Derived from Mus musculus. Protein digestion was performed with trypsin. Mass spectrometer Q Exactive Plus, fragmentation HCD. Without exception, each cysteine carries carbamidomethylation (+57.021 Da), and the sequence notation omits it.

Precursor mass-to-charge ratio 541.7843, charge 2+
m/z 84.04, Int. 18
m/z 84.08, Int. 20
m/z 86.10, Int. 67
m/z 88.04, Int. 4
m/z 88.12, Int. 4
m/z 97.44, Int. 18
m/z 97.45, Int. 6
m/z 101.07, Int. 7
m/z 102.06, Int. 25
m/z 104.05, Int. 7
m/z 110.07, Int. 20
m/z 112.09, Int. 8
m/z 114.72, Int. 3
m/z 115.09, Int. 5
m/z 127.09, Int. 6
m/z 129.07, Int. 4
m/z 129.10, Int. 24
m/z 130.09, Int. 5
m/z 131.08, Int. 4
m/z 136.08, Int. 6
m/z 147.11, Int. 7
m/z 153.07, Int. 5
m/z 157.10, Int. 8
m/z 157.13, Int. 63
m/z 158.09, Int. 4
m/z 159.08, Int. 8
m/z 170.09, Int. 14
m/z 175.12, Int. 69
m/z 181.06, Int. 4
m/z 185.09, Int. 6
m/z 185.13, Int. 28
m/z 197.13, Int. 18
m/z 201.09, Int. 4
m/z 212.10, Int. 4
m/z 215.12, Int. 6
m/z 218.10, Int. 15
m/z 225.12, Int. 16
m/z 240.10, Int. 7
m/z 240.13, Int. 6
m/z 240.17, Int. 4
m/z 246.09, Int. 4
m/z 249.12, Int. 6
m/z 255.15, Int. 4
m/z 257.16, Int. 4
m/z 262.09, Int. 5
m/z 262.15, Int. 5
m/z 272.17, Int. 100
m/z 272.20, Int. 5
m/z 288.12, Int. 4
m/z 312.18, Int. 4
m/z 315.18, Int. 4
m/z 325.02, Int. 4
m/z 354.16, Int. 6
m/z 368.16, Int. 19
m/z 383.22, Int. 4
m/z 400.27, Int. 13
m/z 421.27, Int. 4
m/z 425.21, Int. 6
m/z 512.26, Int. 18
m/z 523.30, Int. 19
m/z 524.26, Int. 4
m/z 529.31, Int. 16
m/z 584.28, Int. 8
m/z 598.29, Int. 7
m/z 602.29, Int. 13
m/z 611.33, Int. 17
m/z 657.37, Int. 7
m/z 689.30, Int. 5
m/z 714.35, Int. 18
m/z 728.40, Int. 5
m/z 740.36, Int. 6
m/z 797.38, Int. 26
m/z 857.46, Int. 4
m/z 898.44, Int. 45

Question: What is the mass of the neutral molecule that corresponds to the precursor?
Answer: Neutral mass: 1081.554 Da; formula: (m/z − 1.00728) × 2.

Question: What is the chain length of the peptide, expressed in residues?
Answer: A total of 10 residues.

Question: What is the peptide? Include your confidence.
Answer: ALTGEVEAHR (confidence 99%)

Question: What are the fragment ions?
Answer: 84.04 -> imm(E-H2O), 86.10 -> imm(L/I), 102.06 -> imm(E), 110.07 -> imm(H), 112.09 -> imm(R-NH3), 157.13 -> a2, 158.09 -> y1-NH3, 175.12 -> y1, 185.13 -> b2, 288.12 -> int TGE, 312.18 -> y2, 383.22 -> y3, 512.26 -> y4, 611.33 -> y5, 740.36 -> y6, 797.38 -> y7, 898.44 -> y8

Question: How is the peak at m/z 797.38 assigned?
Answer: What appears at m/z 797.38 is y7, namely the last 7 residues (GEVEAHR), charge 1+.

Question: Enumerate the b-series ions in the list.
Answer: b2.

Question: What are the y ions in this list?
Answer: y1, y2, y3, y4, y5, y6, y7 and y8.

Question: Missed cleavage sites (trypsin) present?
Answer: It has none.